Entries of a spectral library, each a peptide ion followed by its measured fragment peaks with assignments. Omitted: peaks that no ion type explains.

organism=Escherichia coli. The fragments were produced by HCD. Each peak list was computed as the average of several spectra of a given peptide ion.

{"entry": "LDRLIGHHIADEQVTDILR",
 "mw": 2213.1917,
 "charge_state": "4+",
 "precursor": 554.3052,
 "ions": [
  {"mz": 175.120, "height": 44, "annotation": "y1"},
  {"mz": 401.288, "height": 45, "annotation": "y3"},
  {"mz": 471.769, "height": 45, "annotation": "b8++"},
  {"mz": 516.316, "height": 45, "annotation": "y4"},
  {"mz": 528.312, "height": 22, "annotation": "b9++"},
  {"mz": 563.829, "height": 16, "annotation": "b10++"},
  {"mz": 617.364, "height": 100, "annotation": "y5"},
  {"mz": 621.343, "height": 57, "annotation": "b11++"},
  {"mz": 685.865, "height": 38, "annotation": "b12++"},
  {"mz": 716.437, "height": 24, "annotation": "y6"},
  {"mz": 749.894, "height": 34, "annotation": "b13++"},
  {"mz": 750.397, "height": 35, "annotation": "b13++ 13C"},
  {"mz": 805.472, "height": 37, "annotation": "b7"}
]}
Certainty: near certain